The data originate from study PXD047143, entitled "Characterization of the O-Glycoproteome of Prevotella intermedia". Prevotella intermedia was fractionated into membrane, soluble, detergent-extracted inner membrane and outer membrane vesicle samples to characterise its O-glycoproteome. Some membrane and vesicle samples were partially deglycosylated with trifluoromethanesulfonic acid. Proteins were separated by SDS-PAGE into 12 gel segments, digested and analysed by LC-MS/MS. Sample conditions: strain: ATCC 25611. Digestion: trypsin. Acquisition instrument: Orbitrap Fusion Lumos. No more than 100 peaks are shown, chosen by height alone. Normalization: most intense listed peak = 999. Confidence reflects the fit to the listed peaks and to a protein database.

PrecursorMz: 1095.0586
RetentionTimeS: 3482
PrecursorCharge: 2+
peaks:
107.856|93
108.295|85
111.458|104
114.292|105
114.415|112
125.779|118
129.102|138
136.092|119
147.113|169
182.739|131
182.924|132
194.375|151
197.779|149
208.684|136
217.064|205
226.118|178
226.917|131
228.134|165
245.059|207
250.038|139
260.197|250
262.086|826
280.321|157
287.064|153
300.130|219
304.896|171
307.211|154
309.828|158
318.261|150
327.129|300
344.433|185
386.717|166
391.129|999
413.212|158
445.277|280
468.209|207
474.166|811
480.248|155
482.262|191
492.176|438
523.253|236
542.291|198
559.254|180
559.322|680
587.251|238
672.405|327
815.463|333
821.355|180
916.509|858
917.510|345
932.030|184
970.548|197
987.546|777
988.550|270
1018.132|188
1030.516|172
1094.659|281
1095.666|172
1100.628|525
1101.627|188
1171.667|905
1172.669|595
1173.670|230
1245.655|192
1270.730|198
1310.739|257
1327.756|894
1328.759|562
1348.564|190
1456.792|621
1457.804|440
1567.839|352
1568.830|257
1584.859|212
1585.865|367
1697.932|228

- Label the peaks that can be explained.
  147.113 y1, 260.197 y2, 445.277 y4, 559.322 y5, 672.405 y6, 815.463 y7, 916.509 y8, 987.546 y9, 1100.628 y10, 1171.667 y11, 1270.730 y12, 1327.756 y13, 1456.792 y14, 1584.859 y15, 1697.932 y16, 262.086 b2, 391.129 b3, 492.176 b4, 129.102 y1-H2O, 542.291 y5-NH3, 1310.739 y13-NH3, 1567.839 y15-NH3, 245.059 b2-NH3, 327.129 b3-CH4SO, 474.166 b4-H2O, 587.251 b5-H2O, 228.134 internal-IN, 300.130 internal-NNA, 413.212 internal-INNA, 917.510 y8 isotope, 988.550 y9 isotope, 1101.627 y10 isotope, 1172.669 y11 isotope, 1173.670 y11 2nd isotope, 1328.759 y13 isotope, 1457.804 y14 isotope, 1568.830 y15-NH3 isotope, 1585.865 y15 isotope

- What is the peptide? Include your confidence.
  M(ox)NETLQEGVALATE(me)INNALK [probable]

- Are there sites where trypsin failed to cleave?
  None were missed.

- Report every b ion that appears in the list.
  b2, b3 and b4.

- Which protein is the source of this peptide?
  Triosephosphate isomerase (tpiA, A0A2M8TS90), residues 465 to 484.

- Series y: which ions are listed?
  y1, y2, y4, y5, y6, y7, y8, y9, y10, y11, y12, y13, y14, y15 and y16.